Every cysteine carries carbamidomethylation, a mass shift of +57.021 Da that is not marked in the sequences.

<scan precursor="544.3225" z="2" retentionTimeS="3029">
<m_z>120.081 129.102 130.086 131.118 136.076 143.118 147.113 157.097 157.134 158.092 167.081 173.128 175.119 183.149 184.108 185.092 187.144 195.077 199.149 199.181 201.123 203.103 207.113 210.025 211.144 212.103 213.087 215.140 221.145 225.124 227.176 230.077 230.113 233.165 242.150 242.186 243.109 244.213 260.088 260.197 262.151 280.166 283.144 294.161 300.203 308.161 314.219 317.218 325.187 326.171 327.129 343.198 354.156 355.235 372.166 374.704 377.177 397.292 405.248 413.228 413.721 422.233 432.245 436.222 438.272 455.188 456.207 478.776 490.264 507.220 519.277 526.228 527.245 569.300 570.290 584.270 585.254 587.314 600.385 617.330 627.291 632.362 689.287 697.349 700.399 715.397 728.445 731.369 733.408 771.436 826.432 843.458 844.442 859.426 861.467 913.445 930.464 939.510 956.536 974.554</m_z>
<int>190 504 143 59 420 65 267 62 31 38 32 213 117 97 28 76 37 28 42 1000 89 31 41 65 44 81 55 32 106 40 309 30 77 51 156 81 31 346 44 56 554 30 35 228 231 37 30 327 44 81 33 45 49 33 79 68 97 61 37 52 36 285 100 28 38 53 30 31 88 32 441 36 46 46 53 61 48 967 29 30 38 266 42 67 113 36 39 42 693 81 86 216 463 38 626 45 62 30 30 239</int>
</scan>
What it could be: {"ILQTISDGIK": "near certain, 99%"}
Modifications: none; Elemental formula: C48H86N12O16; Calculated mass: 1086.6285 Da; Precursor mass error: +1.8 ppm; Matched intensity: 53%; Cleavages seen: 9 of 9; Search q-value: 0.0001; Species: Entamoeba histolytica; Observed mass: 1086.630 Da; Order not fixed by the main ion series: none
Labelled peaks: 129.102 = y1-H2O+; 130.086 = y1-NH3+; 147.113 = y1+; 173.128 = internal-IS-CO; 187.144 = internal-TI-CO; 199.181 = a2+; 201.123 = internal-IS; 212.103 = internal-QT-H2O; 215.140 = internal-TI; 227.176 = b2+; 230.113 = internal-QT; 242.150 = internal-LQ; 260.088 = internal-SDG; 260.197 = y2+; 317.218 = y3+; 325.187 = internal-LQT-H2O; 343.198 = internal-LQT; 355.235 = b3+; 422.233 = y8-H2O++; 432.245 = y4+; 438.272 = b4-H2O+; 478.776 = y9-H2O++; 519.277 = y5+; 632.362 = y6+; 715.397 = y7-H2O+; 733.408 = y7+; 843.458 = y8-H2O+; 844.442 = y8-NH3+; 861.467 = y8+; 956.536 = y9-H2O+; 974.554 = y9+
Probable second peptide in the scan: LKYPDNQALPIDSR/3 at m/z 543.96, with 175.119 = y1+; 242.186 = b2+; 262.151 = y2+; 377.177 = y3+; 405.248 = b3+; 490.264 = y4+; 587.314 = y5+; 617.330 = b5+; 700.399 = y6+; 731.369 = b6+; 771.436 = y7+; 859.426 = b7+; 930.464 = b8+

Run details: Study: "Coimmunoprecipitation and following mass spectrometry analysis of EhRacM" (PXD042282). The sample was prepared from Entamoeba histolytica HM-1:IMSS. The sample: strain: HM-1:IMSS; material: trophozoites; genotype: empty vector (pEhEx-HA mock); treatment: DSP crosslinking; medium: BIS medium; extract: anti-HA co-immunoprecipitation eluate. Digestion protease: trypsin. Acquired on Orbitrap Fusion Lumos.